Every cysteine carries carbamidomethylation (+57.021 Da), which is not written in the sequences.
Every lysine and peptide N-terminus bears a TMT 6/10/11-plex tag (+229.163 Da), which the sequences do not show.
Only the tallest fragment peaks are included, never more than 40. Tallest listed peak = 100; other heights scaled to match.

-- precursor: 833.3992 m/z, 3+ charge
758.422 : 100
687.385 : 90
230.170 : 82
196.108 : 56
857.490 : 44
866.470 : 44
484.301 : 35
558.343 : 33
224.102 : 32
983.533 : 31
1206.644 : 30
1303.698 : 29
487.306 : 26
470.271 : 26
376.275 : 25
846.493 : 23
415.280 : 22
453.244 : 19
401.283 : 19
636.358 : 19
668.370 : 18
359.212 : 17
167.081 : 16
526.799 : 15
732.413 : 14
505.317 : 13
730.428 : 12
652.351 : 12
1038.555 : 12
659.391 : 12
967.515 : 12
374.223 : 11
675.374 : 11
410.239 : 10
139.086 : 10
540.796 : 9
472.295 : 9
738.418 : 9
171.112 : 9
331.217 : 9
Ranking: {"GLSRECGEDEQYSAENLRR": "strong"}
Modifications: only the fixed ones
Monoisotopic mass: 2497.1819 Da
Error: -2.4 ppm
Intensity explained: 33%
Taxon: Homo sapiens
Peaks accounted for:
331.217	y(2)
558.343	y(4)
687.385	y(5)
758.422	y(6)
487.306	b(3)
230.170	whole tag

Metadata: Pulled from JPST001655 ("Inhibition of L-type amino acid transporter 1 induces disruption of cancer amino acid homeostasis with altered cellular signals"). Taxonomy: Homo sapiens. Digestion protease: trypsin. MS instrument: Q Exactive.